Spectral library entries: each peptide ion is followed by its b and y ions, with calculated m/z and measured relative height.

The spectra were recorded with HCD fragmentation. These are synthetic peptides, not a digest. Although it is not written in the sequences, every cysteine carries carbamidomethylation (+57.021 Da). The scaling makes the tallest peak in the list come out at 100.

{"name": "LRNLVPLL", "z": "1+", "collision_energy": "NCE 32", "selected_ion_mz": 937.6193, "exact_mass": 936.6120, "data": [
  {"mz": 824.535, "intensity": 100.00, "assignment": "y7"},
  {"mz": 596.388, "intensity": 68.99, "assignment": "b5"},
  {"mz": 342.239, "intensity": 33.01, "assignment": "y3"},
  {"mz": 384.235, "intensity": 18.01, "assignment": "b3"},
  {"mz": 270.192, "intensity": 15.00, "assignment": "b2"},
  {"mz": 497.319, "intensity": 15.00, "assignment": "b4"},
  {"mz": 806.525, "intensity": 10.00, "assignment": "b7"},
  {"mz": 441.307, "intensity": 6.00, "assignment": "y4"}
]}

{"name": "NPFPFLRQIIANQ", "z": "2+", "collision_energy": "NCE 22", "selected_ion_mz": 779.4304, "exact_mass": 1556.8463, "data": [
  {"mz": 359.171, "intensity": 100.00, "assignment": "b3"},
  {"mz": 1199.690, "intensity": 76.90, "assignment": "y10"},
  {"mz": 673.883, "intensity": 69.24, "assignment": "y11++"},
  {"mz": 261.119, "intensity": 53.86, "assignment": "y2"},
  {"mz": 332.156, "intensity": 46.14, "assignment": "y3"},
  {"mz": 722.409, "intensity": 38.45, "assignment": "y12++"},
  {"mz": 1226.704, "intensity": 38.45, "assignment": "b10"},
  {"mz": 147.076, "intensity": 30.76, "assignment": "y1"},
  {"mz": 1297.742, "intensity": 30.76, "assignment": "b11"},
  {"mz": 212.103, "intensity": 23.07, "assignment": "b2"},
  {"mz": 445.241, "intensity": 23.07, "assignment": "y4"},
  {"mz": 706.396, "intensity": 23.07, "assignment": "b12++"},
  {"mz": 613.856, "intensity": 15.38, "assignment": "b10++"}
]}

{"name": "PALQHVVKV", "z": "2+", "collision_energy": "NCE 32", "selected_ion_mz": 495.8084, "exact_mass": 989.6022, "data": [
  {"mz": 646.367, "intensity": 100.00, "assignment": "b6"},
  {"mz": 246.181, "intensity": 93.02, "assignment": "y2"},
  {"mz": 547.299, "intensity": 89.99, "assignment": "b5"},
  {"mz": 169.097, "intensity": 72.02, "assignment": "b2"},
  {"mz": 745.436, "intensity": 71.00, "assignment": "b7"},
  {"mz": 893.557, "intensity": 45.00, "assignment": "y8"},
  {"mz": 822.520, "intensity": 42.99, "assignment": "y7"},
  {"mz": 323.687, "intensity": 36.01, "assignment": "b6++"},
  {"mz": 581.377, "intensity": 28.00, "assignment": "y5"},
  {"mz": 437.269, "intensity": 25.00, "assignment": "b8++"},
  {"mz": 345.250, "intensity": 23.00, "assignment": "y3"},
  {"mz": 410.240, "intensity": 23.00, "assignment": "b4"},
  {"mz": 274.153, "intensity": 22.00, "assignment": "b5++"},
  {"mz": 282.181, "intensity": 18.01, "assignment": "b3"},
  {"mz": 709.436, "intensity": 15.00, "assignment": "y6"},
  {"mz": 447.282, "intensity": 11.00, "assignment": "y8++"},
  {"mz": 373.221, "intensity": 10.00, "assignment": "b7++"},
  {"mz": 118.086, "intensity": 7.00, "assignment": "y1"},
  {"mz": 411.763, "intensity": 6.00, "assignment": "y7++"},
  {"mz": 444.318, "intensity": 6.00, "assignment": "y4"},
  {"mz": 873.531, "intensity": 3.00, "assignment": "b8"},
  {"mz": 355.221, "intensity": 2.00, "assignment": "y6++"}
]}

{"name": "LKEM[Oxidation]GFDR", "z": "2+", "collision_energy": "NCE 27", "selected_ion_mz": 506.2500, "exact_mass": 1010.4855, "data": [
  {"mz": 770.314, "intensity": 100.00, "assignment": "y6"},
  {"mz": 449.708, "intensity": 81.98, "assignment": "y7++"},
  {"mz": 242.186, "intensity": 31.01, "assignment": "b2"},
  {"mz": 641.271, "intensity": 20.00, "assignment": "y5"},
  {"mz": 175.119, "intensity": 17.00, "assignment": "y1"},
  {"mz": 494.236, "intensity": 16.00, "assignment": "y4"},
  {"mz": 371.229, "intensity": 11.00, "assignment": "b3"},
  {"mz": 837.381, "intensity": 8.00, "assignment": "b7"},
  {"mz": 898.409, "intensity": 5.00, "assignment": "y7"},
  {"mz": 518.264, "intensity": 3.00, "assignment": "b4"},
  {"mz": 290.146, "intensity": 2.00, "assignment": "y2"},
  {"mz": 385.661, "intensity": 2.00, "assignment": "y6++"},
  {"mz": 437.214, "intensity": 2.00, "assignment": "y3"}
]}

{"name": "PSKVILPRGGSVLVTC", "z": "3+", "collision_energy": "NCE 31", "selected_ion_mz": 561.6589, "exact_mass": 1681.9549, "data": [
  {"mz": 280.096, "intensity": 100.00, "assignment": "y2"},
  {"mz": 179.048, "intensity": 87.99, "assignment": "y1"},
  {"mz": 652.906, "intensity": 66.02, "assignment": "b13++"},
  {"mz": 702.440, "intensity": 32.01, "assignment": "b14++"},
  {"mz": 596.364, "intensity": 31.01, "assignment": "b12++"},
  {"mz": 412.255, "intensity": 16.00, "assignment": "b4"},
  {"mz": 313.187, "intensity": 14.00, "assignment": "b3"},
  {"mz": 638.424, "intensity": 9.00, "assignment": "b6"},
  {"mz": 525.340, "intensity": 7.00, "assignment": "b5"},
  {"mz": 752.964, "intensity": 7.00, "assignment": "b15++"},
  {"mz": 1304.805, "intensity": 7.00, "assignment": "b13"},
  {"mz": 185.092, "intensity": 5.00, "assignment": "b2"},
  {"mz": 1191.721, "intensity": 5.00, "assignment": "b12"},
  {"mz": 379.165, "intensity": 3.00, "assignment": "y3"},
  {"mz": 546.830, "intensity": 3.00, "assignment": "b11++"},
  {"mz": 157.097, "intensity": 2.00, "assignment": "b3++"}
]}

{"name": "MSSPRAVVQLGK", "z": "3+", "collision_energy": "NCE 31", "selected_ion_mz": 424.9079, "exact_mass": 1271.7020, "data": [
  {"mz": 571.338, "intensity": 100.00, "assignment": "y11++"},
  {"mz": 527.822, "intensity": 28.00, "assignment": "y10++"},
  {"mz": 204.134, "intensity": 26.00, "assignment": "y2"},
  {"mz": 317.218, "intensity": 14.00, "assignment": "y3"},
  {"mz": 484.306, "intensity": 14.00, "assignment": "y9++"},
  {"mz": 147.113, "intensity": 10.00, "assignment": "y1"},
  {"mz": 219.080, "intensity": 4.00, "assignment": "b2"},
  {"mz": 544.345, "intensity": 4.00, "assignment": "y5"},
  {"mz": 445.277, "intensity": 3.00, "assignment": "y4"},
  {"mz": 714.451, "intensity": 2.00, "assignment": "y7"},
  {"mz": 967.605, "intensity": 2.00, "assignment": "y9"},
  {"mz": 729.371, "intensity": 1.00, "assignment": "b7"}
]}

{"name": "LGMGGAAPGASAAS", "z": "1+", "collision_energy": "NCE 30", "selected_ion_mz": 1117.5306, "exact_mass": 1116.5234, "data": [
  {"mz": 560.267, "intensity": 100.00, "assignment": "y7"},
  {"mz": 631.305, "intensity": 14.00, "assignment": "y8"},
  {"mz": 558.270, "intensity": 6.00, "assignment": "b7"},
  {"mz": 783.382, "intensity": 5.00, "assignment": "b10"},
  {"mz": 712.345, "intensity": 4.00, "assignment": "b9"},
  {"mz": 870.414, "intensity": 3.00, "assignment": "b11"},
  {"mz": 941.451, "intensity": 3.00, "assignment": "b12"},
  {"mz": 1012.488, "intensity": 3.00, "assignment": "b13"},
  {"mz": 487.233, "intensity": 2.00, "assignment": "b6"},
  {"mz": 655.323, "intensity": 2.00, "assignment": "b8"},
  {"mz": 335.156, "intensity": 1.00, "assignment": "y4"},
  {"mz": 463.215, "intensity": 1.00, "assignment": "y6"}
]}

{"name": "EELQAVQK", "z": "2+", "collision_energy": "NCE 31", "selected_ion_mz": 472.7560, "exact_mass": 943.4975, "data": [
  {"mz": 445.277, "intensity": 100.00, "assignment": "y4"},
  {"mz": 686.420, "intensity": 64.99, "assignment": "y6"},
  {"mz": 573.336, "intensity": 56.98, "assignment": "y5"},
  {"mz": 275.171, "intensity": 46.00, "assignment": "y2"},
  {"mz": 374.240, "intensity": 35.01, "assignment": "y3"},
  {"mz": 147.113, "intensity": 30.00, "assignment": "y1"},
  {"mz": 259.092, "intensity": 29.00, "assignment": "b2"},
  {"mz": 343.713, "intensity": 10.00, "assignment": "y6++"}
]}

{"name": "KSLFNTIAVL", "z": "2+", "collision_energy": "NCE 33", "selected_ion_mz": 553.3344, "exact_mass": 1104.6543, "data": [
  {"mz": 875.499, "intensity": 100.00, "assignment": "b8"},
  {"mz": 691.377, "intensity": 56.01, "assignment": "b6"},
  {"mz": 132.102, "intensity": 47.00, "assignment": "y1"},
  {"mz": 804.461, "intensity": 35.01, "assignment": "b7"},
  {"mz": 231.170, "intensity": 27.00, "assignment": "y2"},
  {"mz": 974.567, "intensity": 25.00, "assignment": "b9"},
  {"mz": 346.192, "intensity": 8.00, "assignment": "b6++"},
  {"mz": 590.330, "intensity": 7.00, "assignment": "b5"},
  {"mz": 402.734, "intensity": 4.00, "assignment": "b7++"},
  {"mz": 476.287, "intensity": 4.00, "assignment": "b4"},
  {"mz": 329.218, "intensity": 3.00, "assignment": "b3"},
  {"mz": 302.207, "intensity": 2.00, "assignment": "y3"},
  {"mz": 438.253, "intensity": 2.00, "assignment": "b8++"}
]}

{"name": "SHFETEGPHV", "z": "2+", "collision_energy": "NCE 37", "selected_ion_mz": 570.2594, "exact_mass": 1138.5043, "data": [
  {"mz": 225.098, "intensity": 100.00, "assignment": "b2"},
  {"mz": 915.421, "intensity": 24.00, "assignment": "y8"},
  {"mz": 255.145, "intensity": 22.00, "assignment": "y2"},
  {"mz": 409.219, "intensity": 21.00, "assignment": "y4"},
  {"mz": 372.167, "intensity": 20.00, "assignment": "b3"},
  {"mz": 352.198, "intensity": 17.00, "assignment": "y3"},
  {"mz": 118.086, "intensity": 11.00, "assignment": "y1"},
  {"mz": 639.310, "intensity": 11.00, "assignment": "y6"},
  {"mz": 788.321, "intensity": 10.00, "assignment": "b7"},
  {"mz": 768.352, "intensity": 6.00, "assignment": "y7"},
  {"mz": 538.262, "intensity": 5.00, "assignment": "y5"},
  {"mz": 501.209, "intensity": 3.00, "assignment": "b4"},
  {"mz": 511.720, "intensity": 3.00, "assignment": "b9++"},
  {"mz": 526.743, "intensity": 3.00, "assignment": "y9++"}
]}